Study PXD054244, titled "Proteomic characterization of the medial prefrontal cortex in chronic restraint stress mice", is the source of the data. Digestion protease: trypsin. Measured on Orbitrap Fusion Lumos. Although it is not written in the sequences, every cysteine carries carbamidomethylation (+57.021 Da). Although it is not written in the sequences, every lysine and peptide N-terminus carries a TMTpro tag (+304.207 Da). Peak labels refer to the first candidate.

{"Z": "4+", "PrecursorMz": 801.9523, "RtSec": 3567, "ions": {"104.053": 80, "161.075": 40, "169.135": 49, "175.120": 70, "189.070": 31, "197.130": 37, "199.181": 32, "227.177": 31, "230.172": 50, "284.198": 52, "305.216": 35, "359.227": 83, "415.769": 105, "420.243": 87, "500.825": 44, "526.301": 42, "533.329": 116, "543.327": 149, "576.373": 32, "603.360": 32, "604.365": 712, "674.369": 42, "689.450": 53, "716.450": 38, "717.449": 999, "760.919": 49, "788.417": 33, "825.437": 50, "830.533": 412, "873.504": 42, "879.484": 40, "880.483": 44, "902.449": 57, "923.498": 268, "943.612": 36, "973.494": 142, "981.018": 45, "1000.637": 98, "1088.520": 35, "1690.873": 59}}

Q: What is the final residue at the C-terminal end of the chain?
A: It is arginine (R).

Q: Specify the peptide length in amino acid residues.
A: A total of 24 residues.

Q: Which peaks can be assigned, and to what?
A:
175.120 y1
543.327 y5
674.369 y6
788.417 y7
902.449 y8
973.494 y9
1088.520 y10
760.919 y11++
825.437 y12++
923.498 y14++
981.018 y15++
420.243 b1
533.329 b2
604.365 b3
717.449 b4
830.533 b5
943.612 b6
1000.637 b7
526.301 y5-NH3
576.373 a3
689.450 a4
161.075 int(GM-CO)
169.135 int(PV-CO)
189.070 int(GM)
197.130 int(PV)
199.181 int(IL-CO)
227.177 int(IL)
284.198 int(LLG)
873.504 int(PVEKD)
104.053 M immonium
305.216 tag ion

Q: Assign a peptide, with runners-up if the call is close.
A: DLAILLGMLDPVEKDANNMPVTAR
Confidence: 99%

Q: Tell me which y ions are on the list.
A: y1, y5, y6, y7, y8, y9, y10, y11, y12, y14 and y15.

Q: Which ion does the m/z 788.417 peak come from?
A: That's y7 at m/z 788.417, in other words the last 7 residues (NMPVTAR), charge 1+.

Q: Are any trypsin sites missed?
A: It contains 1, located after K14.

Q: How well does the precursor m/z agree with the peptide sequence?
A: By calculation the m/z is 801.9459, which means an error of +8.0 ppm.